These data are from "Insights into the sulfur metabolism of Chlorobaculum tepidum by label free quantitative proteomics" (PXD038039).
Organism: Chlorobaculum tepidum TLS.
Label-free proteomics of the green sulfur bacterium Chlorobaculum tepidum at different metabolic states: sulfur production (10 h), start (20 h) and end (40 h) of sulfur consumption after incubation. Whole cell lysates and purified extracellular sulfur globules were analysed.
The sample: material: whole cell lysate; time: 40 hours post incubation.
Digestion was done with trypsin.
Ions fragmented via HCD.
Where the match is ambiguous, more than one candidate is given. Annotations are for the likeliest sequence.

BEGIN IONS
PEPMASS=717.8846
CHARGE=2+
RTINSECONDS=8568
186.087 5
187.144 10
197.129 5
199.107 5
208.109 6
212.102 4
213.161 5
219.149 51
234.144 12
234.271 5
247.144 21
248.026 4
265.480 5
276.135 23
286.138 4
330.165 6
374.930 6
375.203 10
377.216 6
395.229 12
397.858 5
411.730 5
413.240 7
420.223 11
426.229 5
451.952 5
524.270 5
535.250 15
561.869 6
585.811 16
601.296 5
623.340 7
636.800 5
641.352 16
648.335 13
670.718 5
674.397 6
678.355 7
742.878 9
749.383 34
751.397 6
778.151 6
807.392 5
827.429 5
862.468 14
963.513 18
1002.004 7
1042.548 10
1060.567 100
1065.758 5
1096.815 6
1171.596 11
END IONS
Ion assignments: 234.144 y_2, 420.223 y_3, 535.250 y_4, 648.335 y_5, 749.383 y_6, 862.468 y_7, 963.513 y_8, 1060.567 y_9, 247.144 b_2, 375.203 b_3, 1042.548 y_9-H2O, 1171.596 y_10-NH3, 585.811 y_10-H2O 2+, 219.149 a_2, 199.107 int PT, 276.135 int FQ, 330.165 int TLD, 413.240 int PTLT, 641.352 int PTLTLD
Suggested sequence: VFQPTLTLDWSK
How sure: confident, 99%
Other possibilities: nothing close
Mods: none | Molecular formula: C68H103N15O19 | Theoretical neutral mass: 1433.7555 Da | Precursor mass error: -0.6 ppm | Matched intensity: 67% | Cleavages seen: 9 of 11 | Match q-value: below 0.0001 | Protein: Type III restriction enzyme, res subunit (CT1730, Q8KBQ4) | Organism: Chlorobaculum tepidum | Residues whose order the peaks leave open: V1-F2, S11-K12